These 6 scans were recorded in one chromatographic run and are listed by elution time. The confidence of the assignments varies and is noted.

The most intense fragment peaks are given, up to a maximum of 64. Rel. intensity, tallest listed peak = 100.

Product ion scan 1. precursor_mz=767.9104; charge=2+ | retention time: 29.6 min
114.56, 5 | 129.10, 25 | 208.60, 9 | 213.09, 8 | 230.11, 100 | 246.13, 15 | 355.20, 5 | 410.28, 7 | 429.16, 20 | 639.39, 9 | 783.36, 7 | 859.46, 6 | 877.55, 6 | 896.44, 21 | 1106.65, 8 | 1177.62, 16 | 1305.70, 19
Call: SPEDPEKLPIAKPN, good, 90%
PTMs: none | Elemental formula: C68H111N17O23 | Theoretical neutral mass: 1533.8039 Da | Error: +1.5 ppm | Species: Homo sapiens
Fragment annotation: y2 at 230.11, b8 at 896.44, b4 at 429.16, b12 at 1305.70, b11 at 1177.62, y6 at 639.39, y2-NH3 at 213.09, y10 at 1106.65, PIAK internal at 410.28, b7 at 783.36, PEK internal at 355.20

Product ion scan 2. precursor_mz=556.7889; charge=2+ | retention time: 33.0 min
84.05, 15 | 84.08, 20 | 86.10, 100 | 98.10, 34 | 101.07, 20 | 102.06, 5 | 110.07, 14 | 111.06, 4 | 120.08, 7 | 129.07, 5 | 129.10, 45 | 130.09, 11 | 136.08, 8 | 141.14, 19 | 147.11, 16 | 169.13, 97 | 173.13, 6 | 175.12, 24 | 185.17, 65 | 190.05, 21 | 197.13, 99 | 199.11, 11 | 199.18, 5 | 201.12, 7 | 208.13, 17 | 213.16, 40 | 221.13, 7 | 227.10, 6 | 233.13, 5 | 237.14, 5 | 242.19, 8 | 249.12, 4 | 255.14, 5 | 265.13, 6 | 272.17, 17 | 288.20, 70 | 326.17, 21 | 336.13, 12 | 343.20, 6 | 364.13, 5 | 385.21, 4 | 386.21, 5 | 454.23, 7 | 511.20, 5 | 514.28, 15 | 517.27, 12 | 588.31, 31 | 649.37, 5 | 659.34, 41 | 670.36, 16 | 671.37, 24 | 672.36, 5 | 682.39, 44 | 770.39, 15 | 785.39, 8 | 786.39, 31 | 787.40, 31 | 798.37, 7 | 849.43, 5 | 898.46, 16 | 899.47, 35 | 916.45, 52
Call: [Delta:H(2)C(2)]-VAEQAANDLR, good, 85%; else none of these, speculative, 15%
PTMs: an acetaldehyde adduct on the N-terminus | Theoretical neutral mass: 1111.5622 Da | Error: +1.0 ppm | Species: Homo sapiens
Fragment annotation: immonium L/I at 86.10, b2 at 197.13, a2 at 169.13, y2 at 288.20, y8 at 916.45, y6 at 659.34, a1 at 98.10, y7 at 787.40, y5 at 588.31, y1 at 175.12, b3 at 326.17, immonium Q at 101.07, immonium E-H2O at 84.05, y7-NH3 at 770.39, y4 at 517.27, b4 at 454.23, immonium E at 102.06

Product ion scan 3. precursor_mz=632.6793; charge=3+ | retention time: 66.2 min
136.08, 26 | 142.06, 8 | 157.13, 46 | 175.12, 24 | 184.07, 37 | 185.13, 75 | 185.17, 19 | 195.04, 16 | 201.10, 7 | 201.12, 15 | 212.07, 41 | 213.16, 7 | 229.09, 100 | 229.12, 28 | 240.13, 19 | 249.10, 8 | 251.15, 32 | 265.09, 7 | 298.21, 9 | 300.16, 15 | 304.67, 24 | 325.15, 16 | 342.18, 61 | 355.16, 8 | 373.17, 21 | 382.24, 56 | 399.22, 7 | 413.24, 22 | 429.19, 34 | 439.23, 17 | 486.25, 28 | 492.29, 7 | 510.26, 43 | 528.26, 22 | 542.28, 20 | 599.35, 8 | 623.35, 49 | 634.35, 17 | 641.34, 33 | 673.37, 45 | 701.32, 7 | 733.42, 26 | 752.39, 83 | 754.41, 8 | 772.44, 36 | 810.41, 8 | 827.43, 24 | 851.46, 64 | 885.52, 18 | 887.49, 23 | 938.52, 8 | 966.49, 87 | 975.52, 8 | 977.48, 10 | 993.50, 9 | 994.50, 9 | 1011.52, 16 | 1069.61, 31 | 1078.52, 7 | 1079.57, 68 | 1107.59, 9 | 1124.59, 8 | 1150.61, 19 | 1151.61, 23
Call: NNLIEKDPSLVYQHLL, good, 90%
PTMs: none | Elemental formula: C86H138N22O26 | Theoretical neutral mass: 1895.0153 Da | Error: +0.4 ppm | Species: Homo sapiens
Fragment annotation: b2 at 229.09, b3 at 342.18, y3 at 382.24, y5 at 673.37, b2-NH3 at 212.07, y6 at 772.44, YQH internal at 429.19, y9 at 1069.61, IEKD internal at 486.25, immonium Y at 136.08, b7 at 827.43, VYQH internal at 528.26, EKD internal at 373.17, YQHL internal at 542.28, y7 at 885.52, b9 at 1011.52, b3-NH3 at 325.15, b9-H2O M+1 at 994.50, b9-H2O at 993.50, EKD-H2O internal at 355.16, b7-NH3 at 810.41, b10 at 1124.59, a2 at 201.10, y4-H2O at 492.29

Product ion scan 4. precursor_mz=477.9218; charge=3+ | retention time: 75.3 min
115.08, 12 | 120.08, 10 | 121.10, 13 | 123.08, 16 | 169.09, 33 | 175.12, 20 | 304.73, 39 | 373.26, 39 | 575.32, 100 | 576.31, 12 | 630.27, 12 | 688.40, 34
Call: SGLEDQLLSDVVR picked at isotope +1, good, 90%
PTMs: none | Elemental formula: C60H103N17O23 | Theoretical neutral mass: 1429.7413 Da | Species: Homo sapiens
Fragment annotation: y5 at 575.32, y3 at 373.26, y6 at 688.40, y1 at 175.12, b6 at 630.27

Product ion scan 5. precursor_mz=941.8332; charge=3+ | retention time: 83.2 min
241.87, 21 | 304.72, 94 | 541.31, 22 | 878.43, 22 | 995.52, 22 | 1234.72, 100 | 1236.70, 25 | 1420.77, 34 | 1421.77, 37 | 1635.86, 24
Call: LNM[Oxidation]QAILDATVSQGEPIQELLVTHGK picked at isotope +2, tentative, 60%; else none of these, tentative, 40%
Fragment annotation: y11 at 1234.72, y13 M+1 at 1421.77, y13 at 1420.77, y15 at 1635.86, y5 at 541.31

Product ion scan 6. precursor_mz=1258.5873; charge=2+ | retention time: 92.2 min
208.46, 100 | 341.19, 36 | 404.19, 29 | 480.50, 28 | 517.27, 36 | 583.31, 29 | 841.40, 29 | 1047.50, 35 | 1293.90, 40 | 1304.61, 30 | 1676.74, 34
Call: [Acetyl]-LGQLEEELEEEQSNSELLNDR, tentative, 40%; else none of these, tentative, 60%
Fragment annotation: y4 at 517.27, b3 at 341.19, y9 at 1047.50, y11 at 1304.61, b5 at 583.31, y3 at 404.19, b7 at 841.40

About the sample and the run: The sample material stems from Homo sapiens. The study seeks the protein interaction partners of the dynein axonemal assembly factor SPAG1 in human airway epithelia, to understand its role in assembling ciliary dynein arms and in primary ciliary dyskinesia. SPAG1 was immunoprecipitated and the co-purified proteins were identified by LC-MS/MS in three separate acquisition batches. The peptides come from proteins digested with trypsin. Run on Q Exactive HF, fragmented with HCD.